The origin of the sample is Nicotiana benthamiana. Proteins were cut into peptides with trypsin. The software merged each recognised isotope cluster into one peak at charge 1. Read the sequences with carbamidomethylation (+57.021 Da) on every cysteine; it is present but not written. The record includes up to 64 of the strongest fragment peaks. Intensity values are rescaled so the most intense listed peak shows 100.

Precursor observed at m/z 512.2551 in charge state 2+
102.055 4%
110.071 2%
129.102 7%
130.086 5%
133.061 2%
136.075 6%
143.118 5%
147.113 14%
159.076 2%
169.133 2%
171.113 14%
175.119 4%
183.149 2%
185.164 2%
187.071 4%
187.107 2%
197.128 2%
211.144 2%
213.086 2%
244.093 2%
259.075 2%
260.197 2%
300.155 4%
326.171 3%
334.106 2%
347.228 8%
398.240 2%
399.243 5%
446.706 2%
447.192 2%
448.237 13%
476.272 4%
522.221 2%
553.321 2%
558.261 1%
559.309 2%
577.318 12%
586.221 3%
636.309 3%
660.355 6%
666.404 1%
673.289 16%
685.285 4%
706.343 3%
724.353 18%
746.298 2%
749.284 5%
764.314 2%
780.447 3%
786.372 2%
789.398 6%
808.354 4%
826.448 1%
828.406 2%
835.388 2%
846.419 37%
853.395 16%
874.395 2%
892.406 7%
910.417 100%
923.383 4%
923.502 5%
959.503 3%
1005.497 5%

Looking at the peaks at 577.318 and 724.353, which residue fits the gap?
The difference is 147.035, which corresponds to methionine (M) with oxidation, residue mass 147.035.

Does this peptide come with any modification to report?
Yes, namely oxidation on M4.

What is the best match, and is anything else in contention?
IGEM(+15.99)TESIK
Posterior probability: 0.99

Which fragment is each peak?
m/z 147.11: y1
m/z 260.20: y2
m/z 347.23: y3
m/z 476.27: y4
m/z 577.32: y5
m/z 724.35: y6
m/z 853.40: y7
m/z 910.42: y8
m/z 171.11: b2
m/z 300.16: b3
m/z 447.19: b4
m/z 764.31: b7
m/z 129.10: y1-H2O
m/z 130.09: y1-NH3
m/z 559.31: y5-H2O
m/z 660.36: y6-CH4SO
m/z 706.34: y6-H2O
m/z 789.40: y7-CH4SO
m/z 835.39: y7-H2O
m/z 846.42: y8-CH4SO
m/z 892.41: y8-H2O
m/z 446.71: y8-H2O 2+
m/z 746.30: b7-H2O
m/z 143.12: a2
m/z 159.08: internal GE-CO
m/z 187.07: internal GE
m/z 334.11: internal GEM(+15.99)
m/z 102.06: imm. E